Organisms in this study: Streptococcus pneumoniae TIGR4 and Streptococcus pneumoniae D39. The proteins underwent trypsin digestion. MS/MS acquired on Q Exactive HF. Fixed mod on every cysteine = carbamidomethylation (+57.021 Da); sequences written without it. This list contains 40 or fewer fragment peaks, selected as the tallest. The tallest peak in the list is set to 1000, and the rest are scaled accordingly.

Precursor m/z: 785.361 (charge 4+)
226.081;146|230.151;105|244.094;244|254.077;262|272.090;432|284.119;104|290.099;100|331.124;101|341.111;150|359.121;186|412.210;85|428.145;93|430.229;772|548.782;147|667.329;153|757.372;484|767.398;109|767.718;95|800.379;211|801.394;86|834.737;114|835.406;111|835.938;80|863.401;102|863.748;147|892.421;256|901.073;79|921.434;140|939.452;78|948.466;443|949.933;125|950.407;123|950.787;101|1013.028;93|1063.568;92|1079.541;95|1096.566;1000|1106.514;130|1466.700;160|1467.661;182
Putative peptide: DSSSSSSSDSSTKPEASDTAKPNKPTEPGEK - high, 90%
Mods: none; Elemental formula: C125H204N36O58; Calculated mass: 3137.4120 Da; Matched intensity: 56%; Cleavages seen: 8 of 30; Protein: Choline binding protein A (cbpA, A0A0H2US50); Observed mass: 3137.415 Da; Order not fixed by the main ion series: D1-S3, S7-K13, P14-K21, P22-K24, P25-E27, P28-K31
Explained peaks: 1096.566 is y10+, 430.229 is y4+, 757.372 is y7+, 948.466 is y18++, 272.090 is b3-H2O+, 892.421 is y26+++, 359.121 is b4-H2O+, 548.782 is y10++, 921.434 is y27+++, 230.151 is int TK, 863.401 is y25+++, 290.099 is b3+, 1079.541 is y10-NH3+, 939.452 is y18-H2O++